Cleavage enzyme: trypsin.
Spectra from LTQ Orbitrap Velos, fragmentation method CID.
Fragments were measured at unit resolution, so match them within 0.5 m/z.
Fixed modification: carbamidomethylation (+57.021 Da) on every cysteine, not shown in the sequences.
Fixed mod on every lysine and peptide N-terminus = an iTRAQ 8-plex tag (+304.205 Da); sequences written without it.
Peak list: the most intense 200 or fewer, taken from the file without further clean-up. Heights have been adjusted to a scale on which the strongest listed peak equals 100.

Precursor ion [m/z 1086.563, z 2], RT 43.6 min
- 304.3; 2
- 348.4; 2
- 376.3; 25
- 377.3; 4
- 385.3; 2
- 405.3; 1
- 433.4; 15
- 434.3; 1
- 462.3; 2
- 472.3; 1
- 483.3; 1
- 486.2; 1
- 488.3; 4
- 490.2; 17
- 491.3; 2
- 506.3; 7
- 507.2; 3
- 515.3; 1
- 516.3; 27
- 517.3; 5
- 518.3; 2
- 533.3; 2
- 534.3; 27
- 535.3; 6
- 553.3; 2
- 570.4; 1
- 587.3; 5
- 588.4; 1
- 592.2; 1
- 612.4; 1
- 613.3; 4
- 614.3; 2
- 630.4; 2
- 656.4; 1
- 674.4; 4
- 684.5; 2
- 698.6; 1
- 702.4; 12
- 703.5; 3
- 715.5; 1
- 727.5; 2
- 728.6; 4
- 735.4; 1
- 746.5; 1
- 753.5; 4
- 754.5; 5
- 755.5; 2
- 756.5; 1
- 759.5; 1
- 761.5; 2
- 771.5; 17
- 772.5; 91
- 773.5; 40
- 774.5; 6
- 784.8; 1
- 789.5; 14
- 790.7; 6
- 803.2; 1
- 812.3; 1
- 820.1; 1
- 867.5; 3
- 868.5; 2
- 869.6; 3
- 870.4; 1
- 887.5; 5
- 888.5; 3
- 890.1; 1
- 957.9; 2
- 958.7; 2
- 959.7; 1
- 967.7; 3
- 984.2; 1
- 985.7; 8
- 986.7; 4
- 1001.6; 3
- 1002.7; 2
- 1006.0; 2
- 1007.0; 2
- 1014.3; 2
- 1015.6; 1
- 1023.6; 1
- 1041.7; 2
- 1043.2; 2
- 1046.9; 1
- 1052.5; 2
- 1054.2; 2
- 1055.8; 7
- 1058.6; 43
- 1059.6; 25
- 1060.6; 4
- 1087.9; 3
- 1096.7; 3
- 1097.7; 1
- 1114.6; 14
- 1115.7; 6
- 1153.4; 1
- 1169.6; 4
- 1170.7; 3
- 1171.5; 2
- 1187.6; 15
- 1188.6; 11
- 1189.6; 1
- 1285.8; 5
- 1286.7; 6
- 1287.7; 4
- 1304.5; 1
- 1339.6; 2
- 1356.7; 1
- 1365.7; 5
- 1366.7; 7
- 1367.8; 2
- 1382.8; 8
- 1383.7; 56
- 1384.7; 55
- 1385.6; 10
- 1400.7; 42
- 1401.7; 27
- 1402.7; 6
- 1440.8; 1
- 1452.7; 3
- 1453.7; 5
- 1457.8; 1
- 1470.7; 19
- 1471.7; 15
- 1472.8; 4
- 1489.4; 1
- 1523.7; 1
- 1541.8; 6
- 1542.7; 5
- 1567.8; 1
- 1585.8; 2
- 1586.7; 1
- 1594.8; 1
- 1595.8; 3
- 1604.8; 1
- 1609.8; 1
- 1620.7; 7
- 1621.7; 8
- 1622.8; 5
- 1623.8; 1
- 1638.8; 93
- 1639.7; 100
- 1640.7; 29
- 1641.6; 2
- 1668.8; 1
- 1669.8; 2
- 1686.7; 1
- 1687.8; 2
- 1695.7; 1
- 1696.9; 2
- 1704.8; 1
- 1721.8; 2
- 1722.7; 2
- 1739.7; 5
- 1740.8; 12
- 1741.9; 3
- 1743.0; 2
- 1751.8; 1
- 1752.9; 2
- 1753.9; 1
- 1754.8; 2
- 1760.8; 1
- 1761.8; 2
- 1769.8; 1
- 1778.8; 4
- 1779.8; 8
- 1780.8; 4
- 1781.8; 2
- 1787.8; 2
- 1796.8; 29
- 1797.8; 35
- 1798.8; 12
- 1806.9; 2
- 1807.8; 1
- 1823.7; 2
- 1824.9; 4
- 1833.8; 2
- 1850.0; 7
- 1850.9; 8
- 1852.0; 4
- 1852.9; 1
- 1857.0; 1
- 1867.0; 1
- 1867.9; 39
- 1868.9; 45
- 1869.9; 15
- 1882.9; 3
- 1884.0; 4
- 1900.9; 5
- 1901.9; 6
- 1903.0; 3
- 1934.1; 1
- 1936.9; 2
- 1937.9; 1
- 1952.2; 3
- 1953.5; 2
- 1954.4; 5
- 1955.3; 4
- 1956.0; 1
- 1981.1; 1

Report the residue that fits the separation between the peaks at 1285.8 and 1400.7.
The distance between the peaks is 114.9, which fits the residue mass of aspartate (D), 115.0.

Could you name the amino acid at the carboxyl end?
Arginine, R.

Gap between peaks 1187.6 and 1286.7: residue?
The separation is 99.1, consistent with valine (V) at residue mass 99.1.

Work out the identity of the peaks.
587.3  y5
772.5  y7
887.5  y8
1058.6  y10
1187.6  y11
1286.7  y12
1383.7  y13
1470.7  y14
1541.8  y15
1638.8  y16
1796.8  y18
376.3  b1
433.4  b2
534.3  b3
702.4  b5
789.5  b6
985.7  b8
1114.6  b9
1285.8  b11
1400.7  b12
1585.8  b14
1787.8  b16
1900.9  b17
754.5  y7-H2O
1169.6  y11-H2O
1365.7  y13-H2O
1366.7  y13-NH3
1452.7  y14-H2O
1453.7  y14-NH3
1621.7  y16-NH3
1778.8  y18-H2O
1779.8  y18-NH3
516.3  b3-H2O
613.3  b4-H2O
684.5  b5-H2O
1382.8  b12-H2O
1882.9  b17-H2O
506.3  a3
674.4  a5
761.5  a6
771.5  b6-H2O or y15 2+
377.3  b1 M+1
434.3  b2 M+1
535.3  b3 M+1
588.4  y5 M+1
614.3  b4-H2O M+1
703.5  b5 M+1
755.5  y7-H2O M+1
773.5  y7 M+1
790.7  b6 M+1
986.7  b8 M+1
1059.6  y10 M+1
1115.7  b9 M+1
1170.7  y11-H2O M+1
1188.6  y11 M+1
1287.7  y12 M+1
1367.8  y13-NH3 M+1
1384.7  y13 M+1
1401.7  b12 M+1
1471.7  y14 M+1
1542.7  y15 M+1
1586.7  b14 M+1
1622.8  y16-NH3 M+1
1639.7  y16 M+1
1780.8  y18-NH3 M+1
1797.8  y18 M+1
1901.9  b17 M+1

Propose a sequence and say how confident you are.
AGTPASPVEGNDGQTTLPR [99%]

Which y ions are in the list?
y5, y7, y8, y10, y11, y12, y13, y14, y15, y16 and y18.

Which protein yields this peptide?
Ribosomal RNA processing 1B (Rrp1b, A0ABK0LB97, Rattus norvegicus), residues 586 to 604.

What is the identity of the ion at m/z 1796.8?
The signal at m/z 1796.8 corresponds to y18, namely the last 18 residues (GTPASPVEGNDGQTTLPR), charge 1+.